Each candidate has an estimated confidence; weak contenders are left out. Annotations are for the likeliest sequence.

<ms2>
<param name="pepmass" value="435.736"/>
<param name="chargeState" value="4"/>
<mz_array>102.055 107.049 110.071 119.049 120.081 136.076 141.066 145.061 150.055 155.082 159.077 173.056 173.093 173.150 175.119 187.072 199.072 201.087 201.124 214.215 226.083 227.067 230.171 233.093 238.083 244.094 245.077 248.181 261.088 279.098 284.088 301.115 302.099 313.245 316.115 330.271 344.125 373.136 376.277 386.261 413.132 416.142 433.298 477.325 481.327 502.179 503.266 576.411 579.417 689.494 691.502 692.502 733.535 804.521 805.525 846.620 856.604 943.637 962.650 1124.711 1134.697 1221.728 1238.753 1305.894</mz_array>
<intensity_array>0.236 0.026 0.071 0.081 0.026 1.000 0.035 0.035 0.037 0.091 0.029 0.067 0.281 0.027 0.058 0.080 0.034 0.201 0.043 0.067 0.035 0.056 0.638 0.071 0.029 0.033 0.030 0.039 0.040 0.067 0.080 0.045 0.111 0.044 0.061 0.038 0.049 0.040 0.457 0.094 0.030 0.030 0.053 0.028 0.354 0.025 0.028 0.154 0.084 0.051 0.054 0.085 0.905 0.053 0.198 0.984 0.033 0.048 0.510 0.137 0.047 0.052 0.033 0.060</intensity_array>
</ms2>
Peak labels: {"y(1)": 376.277, "y(2)": 733.535, "y(3)": 846.620, "y(4)^2": 481.327, "y(5)": 1124.711, "y(6)": 1238.753, "b(2)": 201.087, "b(3)": 316.115, "b(4)": 373.136, "b(5)": 502.179, "y(4)-H2O": 943.637, "y(6)-NH3": 1221.728, "a(2)": 173.093, "int. DG-CO": 145.061, "int. GE-CO": 159.077, "int. DG": 173.056, "int. GE": 187.072, "int. EN-H2O": 226.083, "int. ED-H2O": 227.067, "int. EN": 244.094, "int. ED": 245.077, "int. YD": 279.098, "int. EDG-H2O": 284.088, "int. GEN": 301.115, "int. EDG": 302.099, "int. DGEN": 416.142, "immonium E": 102.055, "immonium Y": 136.076, "tag ion": 230.171}
Call: AEDGENYDIK(tmt)K(tmt) (99%)
Monoisotopic mass: 1738.9143 Da | Backbone bonds with an ion: 9 of 10 | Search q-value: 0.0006 | Protein: Tubulin-specific chaperone A (TBCA, O75347) | Species: Homo sapiens | Observed mass: 1738.915 Da | Stretches of unproven order: A1-E2

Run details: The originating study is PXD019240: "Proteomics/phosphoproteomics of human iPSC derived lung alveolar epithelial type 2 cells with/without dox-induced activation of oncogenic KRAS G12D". The sample was taken from Homo sapiens. The sample: strain: iPSC line with NKX2-1 GFP and SFTPC tdTomato reporters; material: iPSC-derived alveolar epithelial type 2 cells; genotype: doxycycline-inducible KRAS G12D in AAVS1; extract: whole proteome; tmt mix: doxycycline vs vehicle. Enzyme: trypsin. Instrument for these spectra: Q Exactive HF-X. Note that fragments of known charge are reported as if singly charged.